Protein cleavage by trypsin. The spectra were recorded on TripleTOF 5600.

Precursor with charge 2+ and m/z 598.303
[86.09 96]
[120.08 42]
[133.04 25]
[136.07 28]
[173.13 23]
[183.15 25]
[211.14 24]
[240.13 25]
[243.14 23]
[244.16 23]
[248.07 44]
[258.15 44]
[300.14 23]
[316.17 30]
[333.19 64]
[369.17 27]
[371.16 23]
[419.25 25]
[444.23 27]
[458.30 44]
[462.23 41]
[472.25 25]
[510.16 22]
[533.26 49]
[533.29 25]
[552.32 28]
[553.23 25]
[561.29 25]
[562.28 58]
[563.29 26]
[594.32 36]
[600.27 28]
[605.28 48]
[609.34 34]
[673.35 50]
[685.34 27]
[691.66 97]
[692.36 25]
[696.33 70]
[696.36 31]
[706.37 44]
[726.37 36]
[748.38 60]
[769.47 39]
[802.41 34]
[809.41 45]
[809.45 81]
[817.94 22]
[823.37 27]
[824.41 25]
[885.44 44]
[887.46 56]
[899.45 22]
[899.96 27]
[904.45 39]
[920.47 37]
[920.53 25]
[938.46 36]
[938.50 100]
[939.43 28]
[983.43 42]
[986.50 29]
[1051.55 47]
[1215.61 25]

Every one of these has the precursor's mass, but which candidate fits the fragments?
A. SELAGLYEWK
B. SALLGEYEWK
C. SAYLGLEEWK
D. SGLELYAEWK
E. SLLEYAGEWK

Answer D: SGLELYAEWK. Count of matched b and y ions: 2 for A, 2 for B, 2 for C, 7 for D and 2 for E.

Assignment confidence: 99%
Peak assignments: 86.09 [imm. L/I], 240.13 [b3-H2O+], 258.15 [b3+], 333.19 [y2+], 369.17 [b4-H2O+], 444.23 [y3-H2O+], 462.23 [y3+], 533.26 [y4+], 696.33 [y5+], 809.41 [y6+], 938.46 [y7+], 1051.55 [y8+]